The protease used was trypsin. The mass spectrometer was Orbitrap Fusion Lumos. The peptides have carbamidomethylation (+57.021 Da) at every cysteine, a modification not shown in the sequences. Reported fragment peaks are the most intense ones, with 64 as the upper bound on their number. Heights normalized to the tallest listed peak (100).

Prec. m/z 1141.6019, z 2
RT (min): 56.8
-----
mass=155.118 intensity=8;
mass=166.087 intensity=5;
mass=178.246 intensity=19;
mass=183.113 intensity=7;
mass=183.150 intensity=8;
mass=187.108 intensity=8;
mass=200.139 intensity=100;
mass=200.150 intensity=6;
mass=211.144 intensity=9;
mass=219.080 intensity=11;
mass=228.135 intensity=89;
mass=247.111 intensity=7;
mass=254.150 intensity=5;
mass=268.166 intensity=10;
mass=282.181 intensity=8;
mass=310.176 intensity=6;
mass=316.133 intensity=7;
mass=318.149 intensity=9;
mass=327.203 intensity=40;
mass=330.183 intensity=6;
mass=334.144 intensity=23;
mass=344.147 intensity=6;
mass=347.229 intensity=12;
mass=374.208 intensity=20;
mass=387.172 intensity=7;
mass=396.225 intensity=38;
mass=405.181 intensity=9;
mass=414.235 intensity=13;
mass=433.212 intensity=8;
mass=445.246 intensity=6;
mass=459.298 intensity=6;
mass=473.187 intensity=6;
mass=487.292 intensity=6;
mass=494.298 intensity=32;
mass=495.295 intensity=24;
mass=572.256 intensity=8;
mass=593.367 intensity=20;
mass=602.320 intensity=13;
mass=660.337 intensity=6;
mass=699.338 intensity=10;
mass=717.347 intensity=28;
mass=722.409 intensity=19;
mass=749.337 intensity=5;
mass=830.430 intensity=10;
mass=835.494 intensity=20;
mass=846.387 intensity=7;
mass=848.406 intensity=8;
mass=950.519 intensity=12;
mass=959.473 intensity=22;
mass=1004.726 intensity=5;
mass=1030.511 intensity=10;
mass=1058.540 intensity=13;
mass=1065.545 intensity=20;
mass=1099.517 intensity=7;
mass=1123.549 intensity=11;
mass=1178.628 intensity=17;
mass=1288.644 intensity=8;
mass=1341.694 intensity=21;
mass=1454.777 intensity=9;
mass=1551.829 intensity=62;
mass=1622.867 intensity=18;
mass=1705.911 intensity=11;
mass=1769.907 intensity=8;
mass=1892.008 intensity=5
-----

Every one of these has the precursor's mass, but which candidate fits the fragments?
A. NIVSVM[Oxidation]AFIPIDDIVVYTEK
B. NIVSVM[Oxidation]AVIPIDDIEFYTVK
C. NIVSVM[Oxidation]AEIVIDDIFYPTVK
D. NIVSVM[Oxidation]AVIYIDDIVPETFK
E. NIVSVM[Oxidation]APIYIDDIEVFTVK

E, which is NIVSVM[Oxidation]APIYIDDIEVFTVK.

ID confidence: 99%
Assignments: 183.150 is int(PI-CO) | 187.108 is int(VS) | 200.139 is a2 | 211.144 is int(PI) | 219.080 is int(M[Oxidation]A) | 228.135 is b2 | 247.111 is int(VM[Oxidation]) | 282.181 is int(API) | 310.176 is b3-NH3 | 316.133 is int(M[Oxidation]AP) | 318.149 is int(VM[Oxidation]A) | 327.203 is b3 | 334.144 is int(SVM[Oxidation]) | 344.147 is int(IDD) | 347.229 is y3 | 374.208 is int(PIY) | 396.225 is b4-H2O | 405.181 is int(SVM[Oxidation]A) | 414.235 is b4 | 433.212 is int(VSVM[Oxidation]) | 445.246 is int(APIY) | 473.187 is int(DDIE) | 487.292 is int(PIYI) | 494.298 is y4 | 495.295 is b5-H2O | 593.367 is y5 | 602.320 is int(PIYID) | 660.337 is b6 | 717.347 is int(PIYIDD) | 722.409 is y6 | 835.494 is y7 | 950.519 is y8 | 1065.545 is y9 | 1178.628 is y10 | 1341.694 is y11 | 1454.777 is y12 | 1551.829 is y13 | 1622.867 is y14 | 1705.911 is y15-CH4SO | 1769.907 is y15 | 1892.008 is y17-CH4SO